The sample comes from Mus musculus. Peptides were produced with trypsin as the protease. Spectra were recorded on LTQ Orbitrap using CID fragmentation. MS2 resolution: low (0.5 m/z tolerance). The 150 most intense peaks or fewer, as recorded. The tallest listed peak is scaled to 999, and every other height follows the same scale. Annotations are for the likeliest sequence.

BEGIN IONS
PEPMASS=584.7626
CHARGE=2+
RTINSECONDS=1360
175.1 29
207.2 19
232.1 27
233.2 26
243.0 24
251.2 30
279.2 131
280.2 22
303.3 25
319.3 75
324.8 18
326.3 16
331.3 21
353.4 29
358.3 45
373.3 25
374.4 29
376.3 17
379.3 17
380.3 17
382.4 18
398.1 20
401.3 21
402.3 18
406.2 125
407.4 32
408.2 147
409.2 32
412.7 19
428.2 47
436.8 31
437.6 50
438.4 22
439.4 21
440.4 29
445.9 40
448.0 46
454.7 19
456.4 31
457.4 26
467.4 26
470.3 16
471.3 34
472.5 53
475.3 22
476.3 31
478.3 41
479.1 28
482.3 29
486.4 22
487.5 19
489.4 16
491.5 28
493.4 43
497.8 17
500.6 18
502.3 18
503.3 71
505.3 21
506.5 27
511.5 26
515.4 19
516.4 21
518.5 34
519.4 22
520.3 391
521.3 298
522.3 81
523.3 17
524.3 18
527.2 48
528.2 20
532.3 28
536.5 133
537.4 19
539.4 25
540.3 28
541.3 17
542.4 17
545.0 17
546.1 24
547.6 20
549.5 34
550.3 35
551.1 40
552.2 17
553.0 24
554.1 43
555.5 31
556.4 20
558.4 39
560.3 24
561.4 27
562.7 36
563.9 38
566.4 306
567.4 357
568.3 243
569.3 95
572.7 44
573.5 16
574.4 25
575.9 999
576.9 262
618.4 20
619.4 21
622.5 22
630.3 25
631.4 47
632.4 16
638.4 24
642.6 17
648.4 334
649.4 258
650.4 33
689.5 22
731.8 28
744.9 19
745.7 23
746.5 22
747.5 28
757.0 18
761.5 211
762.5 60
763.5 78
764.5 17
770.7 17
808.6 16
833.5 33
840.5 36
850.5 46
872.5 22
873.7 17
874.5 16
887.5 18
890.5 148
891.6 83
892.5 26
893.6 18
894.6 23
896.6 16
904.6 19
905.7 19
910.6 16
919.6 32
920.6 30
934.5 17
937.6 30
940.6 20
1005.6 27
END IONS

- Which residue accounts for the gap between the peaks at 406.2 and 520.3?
  The match is asparagine (N): gap 114.1, residue mass 114.0.

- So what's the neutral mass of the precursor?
  Subtract 1.00728 from the m/z and multiply the result by 2: 1167.511 Da.

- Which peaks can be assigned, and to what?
  y1: 175.1
y3: 319.3
y4: 406.2
y5: 520.3
y6: 648.4
y7: 761.5
y8: 890.5
b2: 279.2
b3: 408.2
b4: 521.3
b5: 649.4
b7: 850.5
y6-18: 630.3
y8-18: 872.5
a2: 251.2
precursor-18^2: 575.9
y4 13C: 407.4
b3 13C: 409.2
b4 13C: 522.3
b5 13C: 650.4
y7 13C: 762.5
y8 13C: 891.6

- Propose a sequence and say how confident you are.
  YDELQNSSGR (confident, 99%)

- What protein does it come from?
  Protein furry homolog (Fry, E9Q8I9), residues 2352 to 2361.

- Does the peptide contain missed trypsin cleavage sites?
  There are none.